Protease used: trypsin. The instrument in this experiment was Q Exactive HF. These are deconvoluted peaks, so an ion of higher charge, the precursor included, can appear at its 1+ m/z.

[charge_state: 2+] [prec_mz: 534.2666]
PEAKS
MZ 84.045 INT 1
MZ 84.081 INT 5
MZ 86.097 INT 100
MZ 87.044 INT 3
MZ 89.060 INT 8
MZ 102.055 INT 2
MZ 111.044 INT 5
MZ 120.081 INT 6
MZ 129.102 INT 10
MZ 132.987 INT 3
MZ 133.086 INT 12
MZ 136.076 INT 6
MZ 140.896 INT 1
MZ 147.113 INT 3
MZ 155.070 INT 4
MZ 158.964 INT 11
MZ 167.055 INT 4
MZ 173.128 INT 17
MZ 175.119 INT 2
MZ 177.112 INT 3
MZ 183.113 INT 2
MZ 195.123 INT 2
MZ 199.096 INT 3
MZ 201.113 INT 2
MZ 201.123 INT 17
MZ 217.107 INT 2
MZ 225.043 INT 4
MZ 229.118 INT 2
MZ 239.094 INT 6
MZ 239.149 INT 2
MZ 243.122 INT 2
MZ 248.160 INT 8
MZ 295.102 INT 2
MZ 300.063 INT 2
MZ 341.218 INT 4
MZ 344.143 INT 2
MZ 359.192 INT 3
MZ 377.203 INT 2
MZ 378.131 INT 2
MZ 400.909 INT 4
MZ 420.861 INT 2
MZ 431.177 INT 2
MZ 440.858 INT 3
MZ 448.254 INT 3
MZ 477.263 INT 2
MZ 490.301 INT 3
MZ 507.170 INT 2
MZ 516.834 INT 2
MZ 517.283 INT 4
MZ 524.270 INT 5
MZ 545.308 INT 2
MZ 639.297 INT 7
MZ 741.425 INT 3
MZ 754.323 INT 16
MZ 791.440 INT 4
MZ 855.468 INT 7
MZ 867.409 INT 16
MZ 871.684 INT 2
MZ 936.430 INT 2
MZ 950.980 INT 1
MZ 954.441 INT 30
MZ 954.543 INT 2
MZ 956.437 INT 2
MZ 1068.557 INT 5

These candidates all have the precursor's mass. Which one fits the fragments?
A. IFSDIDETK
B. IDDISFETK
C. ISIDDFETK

Select C (ISIDDFETK).

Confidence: very strong
Explained peaks: 84.05 [imm. E-H2O], 84.08 [imm. K-NH3], 86.10 [imm. L/I], 102.06 [imm. E], 120.08 [imm. F], 129.10 [y1-H2O+], 147.11 [y1+], 173.13 [a2+], 183.11 [b2-H2O+], 201.12 [b2+], 229.12 [internal-ID], 248.16 [y2+], 344.14 [internal-IDD], 359.19 [y3-H2O+], 377.20 [y3+], 378.13 [internal-DDF], 431.18 [internal-SIDD], 507.17 [internal-DDFE], 524.27 [y4+], 639.30 [y5+], 754.32 [y6+], 867.41 [y7+], 936.43 [y8-H2O+], 954.44 [y8+]